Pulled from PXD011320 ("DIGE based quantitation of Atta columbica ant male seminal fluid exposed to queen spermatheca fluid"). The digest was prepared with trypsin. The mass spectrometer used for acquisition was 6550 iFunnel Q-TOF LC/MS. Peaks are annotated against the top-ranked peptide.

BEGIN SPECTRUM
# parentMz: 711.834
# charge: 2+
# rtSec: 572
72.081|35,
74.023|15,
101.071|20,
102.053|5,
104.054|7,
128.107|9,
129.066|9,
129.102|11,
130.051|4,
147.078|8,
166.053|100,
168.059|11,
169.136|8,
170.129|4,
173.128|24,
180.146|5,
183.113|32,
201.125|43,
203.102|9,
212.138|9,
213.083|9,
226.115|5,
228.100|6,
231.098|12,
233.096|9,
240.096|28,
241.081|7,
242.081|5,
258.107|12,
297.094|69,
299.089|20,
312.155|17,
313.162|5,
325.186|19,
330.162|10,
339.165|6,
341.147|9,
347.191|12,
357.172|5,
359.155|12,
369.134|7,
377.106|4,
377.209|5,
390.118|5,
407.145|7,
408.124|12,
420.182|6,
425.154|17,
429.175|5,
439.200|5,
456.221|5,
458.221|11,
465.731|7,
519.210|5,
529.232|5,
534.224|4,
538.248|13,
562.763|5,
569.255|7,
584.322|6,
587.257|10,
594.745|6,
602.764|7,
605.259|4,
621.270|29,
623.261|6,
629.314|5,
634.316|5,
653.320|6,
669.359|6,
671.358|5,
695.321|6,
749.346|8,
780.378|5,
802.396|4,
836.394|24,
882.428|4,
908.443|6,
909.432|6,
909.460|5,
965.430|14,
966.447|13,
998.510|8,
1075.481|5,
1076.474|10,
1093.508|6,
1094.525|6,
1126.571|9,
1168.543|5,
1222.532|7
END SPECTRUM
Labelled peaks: y1 +M[Oxidation] 166.053; y2 +M 297.094; y3 +Q 425.154; y5 +PV 621.270; y7 +SK 836.394; y8 +E 965.430; y9 +Q 1093.508; y10 +E 1222.532; b2 +VT 201.125; b3 +E 330.162; b4 +Q 458.221; b5 +E 587.257; b7 +SK 802.396; b9 +PV 998.510; b10 +Q 1126.571; b11 2+ +M 629.314; y2-CH4SO 233.096; y3-NH3 408.124; y9-H2O 1075.481; y9-NH3 1076.474; y9-H2O 2+ 538.248; y10-H2O 2+ 602.764; b2-H2O 183.113; b3-H2O 312.155; b5-H2O 569.255; b8-NH3 882.428; a2 173.128; int TE-CO 203.102; int TE 231.098; int EQ-H2O 240.096; int EQ 258.107; int PVQ 325.186; int TEQ 359.155; V immonium 72.081; Q immonium 101.071; E immonium 102.053; M immonium 104.054
ID: VTEQESKPVQMM[Oxidation]
Posterior probability: 0.99
Could also be: nothing close
Molecular formula: C58H99N15O22S2
Share of listed intensity explained: 65%
Backbone bonds with an ion: 8 of 11
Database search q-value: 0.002
Neutral mass: 1421.653 Da
Termini: one end was not made by the enzyme
Stretches of unproven order: V1-T2, S6-K7, P8-V9